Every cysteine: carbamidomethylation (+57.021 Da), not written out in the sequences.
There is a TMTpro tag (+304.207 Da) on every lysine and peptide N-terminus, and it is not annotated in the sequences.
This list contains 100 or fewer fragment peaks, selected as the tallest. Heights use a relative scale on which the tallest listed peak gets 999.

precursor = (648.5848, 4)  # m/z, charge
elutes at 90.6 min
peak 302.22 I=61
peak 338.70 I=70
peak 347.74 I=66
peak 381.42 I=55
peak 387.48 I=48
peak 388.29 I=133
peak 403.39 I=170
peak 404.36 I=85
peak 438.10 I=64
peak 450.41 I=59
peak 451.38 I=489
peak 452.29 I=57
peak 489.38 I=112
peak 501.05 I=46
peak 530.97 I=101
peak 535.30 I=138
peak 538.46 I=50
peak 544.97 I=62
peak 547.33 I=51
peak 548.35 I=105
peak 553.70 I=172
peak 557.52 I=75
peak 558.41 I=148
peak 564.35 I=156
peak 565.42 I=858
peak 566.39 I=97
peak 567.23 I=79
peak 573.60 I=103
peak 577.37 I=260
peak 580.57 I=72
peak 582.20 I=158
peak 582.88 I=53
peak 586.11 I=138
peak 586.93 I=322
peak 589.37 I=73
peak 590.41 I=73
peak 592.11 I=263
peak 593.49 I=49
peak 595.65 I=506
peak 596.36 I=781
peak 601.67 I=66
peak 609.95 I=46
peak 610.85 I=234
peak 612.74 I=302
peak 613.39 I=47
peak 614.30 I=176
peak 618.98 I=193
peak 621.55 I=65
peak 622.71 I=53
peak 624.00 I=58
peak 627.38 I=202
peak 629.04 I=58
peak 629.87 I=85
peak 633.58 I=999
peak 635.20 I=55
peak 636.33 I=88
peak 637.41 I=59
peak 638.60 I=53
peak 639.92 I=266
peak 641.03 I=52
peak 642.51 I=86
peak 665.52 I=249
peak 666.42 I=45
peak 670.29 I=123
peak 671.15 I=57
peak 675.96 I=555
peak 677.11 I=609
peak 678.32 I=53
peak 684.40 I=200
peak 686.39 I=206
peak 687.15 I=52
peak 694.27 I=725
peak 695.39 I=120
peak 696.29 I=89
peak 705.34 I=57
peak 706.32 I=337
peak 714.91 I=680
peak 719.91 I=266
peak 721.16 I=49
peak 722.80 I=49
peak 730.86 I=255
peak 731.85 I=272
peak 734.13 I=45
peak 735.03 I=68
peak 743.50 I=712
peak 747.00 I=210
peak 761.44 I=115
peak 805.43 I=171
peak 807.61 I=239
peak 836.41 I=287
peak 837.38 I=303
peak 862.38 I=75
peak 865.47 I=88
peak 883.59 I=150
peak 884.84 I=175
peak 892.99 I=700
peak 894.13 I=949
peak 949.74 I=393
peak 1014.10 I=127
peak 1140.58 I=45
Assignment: none found

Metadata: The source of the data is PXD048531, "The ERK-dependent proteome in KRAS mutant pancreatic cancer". Derived from Homo sapiens. Recorded for this sample: material: cultured cells; health: pancreatic ductal adenocarcinoma (KRAS mutant); extract: total peptides (global proteome); multiplexed conditions: SCH772984 1 uM vs vehicle (DMSO), 1 h and 24 h; fraction: 15. Peptides were produced with trypsin as the protease. The mass spectrometer used was Orbitrap Fusion Lumos, with CID as the fragmentation method. Fragment m/z values are accurate only to about 0.5.